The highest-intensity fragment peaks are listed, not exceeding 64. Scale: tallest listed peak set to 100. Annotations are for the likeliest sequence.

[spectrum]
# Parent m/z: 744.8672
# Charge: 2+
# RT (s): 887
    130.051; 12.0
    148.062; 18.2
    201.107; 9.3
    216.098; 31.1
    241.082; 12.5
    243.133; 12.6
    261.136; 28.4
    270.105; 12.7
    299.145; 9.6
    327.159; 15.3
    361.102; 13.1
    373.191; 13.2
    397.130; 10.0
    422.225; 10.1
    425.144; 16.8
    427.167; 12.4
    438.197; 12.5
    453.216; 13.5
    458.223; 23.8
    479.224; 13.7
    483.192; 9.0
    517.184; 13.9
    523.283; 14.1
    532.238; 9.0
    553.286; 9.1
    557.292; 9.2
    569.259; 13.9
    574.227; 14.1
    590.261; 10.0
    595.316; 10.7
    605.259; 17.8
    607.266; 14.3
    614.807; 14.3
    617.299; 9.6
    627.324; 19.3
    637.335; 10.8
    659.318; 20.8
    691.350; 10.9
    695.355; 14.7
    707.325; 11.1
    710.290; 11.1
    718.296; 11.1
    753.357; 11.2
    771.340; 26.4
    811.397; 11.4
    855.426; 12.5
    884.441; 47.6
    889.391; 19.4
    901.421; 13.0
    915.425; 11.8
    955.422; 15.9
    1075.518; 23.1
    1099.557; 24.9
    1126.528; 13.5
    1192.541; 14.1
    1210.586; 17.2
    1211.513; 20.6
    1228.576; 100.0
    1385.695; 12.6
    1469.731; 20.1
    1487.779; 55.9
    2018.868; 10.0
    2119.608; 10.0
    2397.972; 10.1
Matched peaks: 130.051 -> y1-18, 148.062 -> y1, 243.133 -> y2-18, 261.136 -> y2, 327.159 -> b3, 438.197 -> b4-17, 458.223 -> ISQE internal, 605.259 -> y5, 614.807 -> b11(2+), 753.357 -> b7-18, 771.340 -> b7, 884.441 -> b8, 1099.557 -> b10, 1210.586 -> b11-18, 1211.513 -> b11-17, 1228.576 -> b11
First choice: (-17.03)-QKSQSTQISQELE (0.99)
Modified residues: cyclisation to pyroglutamate on the N-terminus; Formula: C61H101N17O26; Mass error: +6.4 ppm; Protein match: Low affinity immunoglobulin epsilon Fc receptor (FCER2, P06734); Residues: 81-93; Taxon: Homo sapiens; Order taken from the database: Q1-S3, Q4-Q7, S9-Q10

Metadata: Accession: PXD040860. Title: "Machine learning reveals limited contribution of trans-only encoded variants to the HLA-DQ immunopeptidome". This one is from Homo sapiens. Conditions of this sample: run type: fraction series; strain: IHW09031; material: HLA-homozygous B lymphoblastoid cells; medium: RPMI with 15% fetal bovine serum and sodium pyruvate; extract: HLA-DQ-bound peptides (SPVL3 antibody affinity eluate); fraction: RP-HPLC fraction 18. The analysis was done without digesting the sample with a protease. For these measurements the instrument was TripleTOF 5600.